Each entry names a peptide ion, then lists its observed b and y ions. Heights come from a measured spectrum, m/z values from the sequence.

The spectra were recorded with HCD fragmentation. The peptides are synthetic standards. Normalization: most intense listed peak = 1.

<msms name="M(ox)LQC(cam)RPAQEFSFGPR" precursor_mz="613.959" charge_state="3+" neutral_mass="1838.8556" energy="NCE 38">
<m_z>790.375 726.346 563.294 710.362 1135.553 839.405 846.917 476.262 329.193 175.119 568.280 646.331 261.127 967.463 1038.500 272.172 389.185 705.317 873.407 501.236 353.162 1130.508</m_z>
<intensity>1.00 0.74 0.70 0.66 0.63 0.38 0.38 0.34 0.32 0.24 0.19 0.18 0.17 0.17 0.14 0.12 0.11 0.04 0.04 0.03 0.02 0.02</intensity>
<label>"y13++" "y12++" "y5+" "y6+" "y10+" "y7+" "y14++" "y4+" "y3+" "y1+" "y10++" "y11++" "b2+" "y8+" "y9+" "y2+" "b3+" "b5+" "b7+" "b8++" "b5++" "b9+"</label>
</msms>

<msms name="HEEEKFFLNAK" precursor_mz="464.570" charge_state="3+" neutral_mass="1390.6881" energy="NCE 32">
<m_z>592.345 267.109 445.277 525.194 332.193 739.414 396.151 400.682 147.113 218.150 653.289 474.217 370.211 434.258 627.822 530.759 800.357 296.676 327.148 498.779 587.780 623.299 867.509 563.301 947.426 996.551 1060.510</m_z>
<intensity>1.00 0.83 0.76 0.55 0.53 0.45 0.39 0.39 0.32 0.30 0.28 0.14 0.06 0.06 0.06 0.05 0.04 0.03 0.03 0.03 0.03 0.03 0.03 0.02 0.02 0.01 0.01</intensity>
<label>"y5+" "b2+" "y4+" "b4+" "y3+" "y6+" "b3+" "b6++" "y1+" "y2+" "b5+" "b7++" "y6++" "y7++" "y10++" "b8++" "b6+" "y5++" "b5++" "y8++" "b9++" "b10++" "y7+" "y9++" "b7+" "y8+" "b8+"</label>
</msms>

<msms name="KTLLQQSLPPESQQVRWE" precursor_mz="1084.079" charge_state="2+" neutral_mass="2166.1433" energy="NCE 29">
<m_z>1255.607 912.551 799.467 932.458 1158.554 490.241 456.318 712.435 1368.691 1455.723 584.377 628.307 917.513 1010.552 589.309 343.234 717.368 845.426 1009.604 230.150 1235.699 1020.031 1061.501 1583.781</m_z>
<intensity>1.00 0.53 0.10 0.09 0.09 0.08 0.07 0.07 0.07 0.07 0.06 0.05 0.05 0.05 0.04 0.03 0.03 0.03 0.03 0.02 0.02 0.01 0.01 0.01</intensity>
<label>"y10+" "b8+" "b7+" "y7+" "y9+" "y3+" "b4+" "b6+" "y11+" "y12+" "b5+" "y10++" "b16++" "b17++" "y4+" "b3+" "y5+" "y6+" "b9+" "b2+" "b11+" "y17++" "y8+" "y13+"</label>
</msms>

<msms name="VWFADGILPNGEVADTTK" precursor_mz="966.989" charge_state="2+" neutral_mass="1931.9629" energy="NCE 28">
<m_z>1031.500 1144.584 286.155 789.393 1314.690 433.223 902.477 676.309 1429.717 1500.754 504.261 619.287 1257.668 535.272 934.448 634.341 820.405 1647.822 464.235 824.415 147.113 349.208 917.455</m_z>
<intensity>1.00 0.50 0.25 0.20 0.15 0.13 0.12 0.10 0.10 0.08 0.07 0.06 0.06 0.05 0.05 0.04 0.04 0.04 0.03 0.03 0.02 0.02 0.01</intensity>
<label>"y10+" "y11+" "b2+" "b7+" "y13+" "b3+" "b8+" "b6+" "y14+" "y15+" "b4+" "b5+" "y12+" "y5+" "y9+" "y6+" "y8+" "y16+" "y4+" "y16++" "y1+" "y3+" "y17++"</label>
</msms>

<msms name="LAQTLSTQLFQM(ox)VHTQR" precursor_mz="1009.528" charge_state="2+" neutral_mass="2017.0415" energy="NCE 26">
<m_z>541.284 1062.515 404.225 1491.737 1175.599 915.447 414.235 1404.705 1303.658 313.187 527.319 917.467 175.119 956.541 303.178 640.353 787.388 853.438 1604.821 746.372 843.457 802.914 1614.831 614.351 952.986 1103.609 715.398 1705.869 1477.772 185.128 1231.668 1378.703 1715.879 1843.937 702.856</m_z>
<intensity>1.00 0.86 0.85 0.82 0.58 0.50 0.44 0.44 0.40 0.38 0.37 0.35 0.33 0.33 0.32 0.32 0.32 0.30 0.21 0.20 0.20 0.19 0.19 0.16 0.13 0.10 0.09 0.09 0.08 0.07 0.07 0.07 0.06 0.06 0.05</intensity>
<label>"y4+" "y8+" "y3+" "y12+" "y9+" "y7+" "b4+" "y11+" "y10+" "b3+" "b5+" "y15++" "y1+" "b9+" "y2+" "y5+" "y6+" "y14++" "y13+" "y12++" "b8+" "y13++" "b14+" "b6+" "y16++" "b10+" "b7+" "y14+" "b13+" "b2+" "b11+" "b12+" "b15+" "b16+" "y11++"</label>
</msms>

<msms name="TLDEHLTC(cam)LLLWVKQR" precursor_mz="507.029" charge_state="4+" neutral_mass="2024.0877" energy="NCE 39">
<m_z>716.420 829.504 530.341 431.272 175.119 942.588 303.178 358.714 415.256 596.267 215.139 709.352 1055.672 658.879 471.798 522.969 528.340 970.430 1083.514 1215.703 216.140 265.674 330.166 715.421 1316.751</m_z>
<intensity>1.00 0.67 0.58 0.41 0.22 0.18 0.14 0.13 0.12 0.12 0.10 0.06 0.06 0.05 0.03 0.03 0.03 0.03 0.03 0.03 0.02 0.02 0.02 0.02 0.02</intensity>
<label>"y5+" "y6+" "y4+" "y3+" "y1+" "y7+" "y2+" "y5++" "y6++" "b5+" "b2+" "b6+" "y8+" "y10++" "y7++" "y12+++" "y8++" "b8+" "b9+" "y9+" "y3++" "y4++" "b3+" "y11++" "y10+"</label>
</msms>

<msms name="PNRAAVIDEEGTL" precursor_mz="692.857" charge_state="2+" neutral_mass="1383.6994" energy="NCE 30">
<m_z>722.431 609.347 837.458 1095.543 233.150 966.500 1152.564 576.786 419.233 483.754 548.275 510.278 132.102 627.310 290.171 368.204 1253.612 439.241 663.283 212.103 361.719 305.177 776.367 1173.611</m_z>
<intensity>1.00 0.75 0.68 0.59 0.53 0.52 0.52 0.46 0.42 0.37 0.35 0.28 0.22 0.21 0.11 0.11 0.10 0.08 0.05 0.04 0.04 0.03 0.03 0.03</intensity>
<label>"b7+" "b6+" "b8+" "b10+" "y2+" "b9+" "b11+" "b11++" "b8++" "b9++" "b10++" "b5+" "y1+" "b12++" "y3+" "b3+" "b12+" "b4+" "y6+" "b2+" "b7++" "b6++" "y7+" "y11+"</label>
</msms>

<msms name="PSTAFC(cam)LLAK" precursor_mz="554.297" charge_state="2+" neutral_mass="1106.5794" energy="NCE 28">
<m_z>1010.534 923.502 751.417 822.454 185.092 604.349 218.150 147.113 286.140 357.177 777.360 331.234 444.318 504.245 890.444 376.212 411.731 664.276 462.255 961.481</m_z>
<intensity>1.00 0.93 0.59 0.50 0.43 0.21 0.18 0.13 0.11 0.11 0.09 0.08 0.06 0.06 0.06 0.05 0.04 0.04 0.03 0.03</intensity>
<label>"y9+" "y8+" "y6+" "y7+" "b2+" "y5+" "y2+" "y1+" "b3+" "b4+" "b7+" "y3+" "y4+" "b5+" "b8+" "y6++" "y7++" "b6+" "y8++" "b9+"</label>
</msms>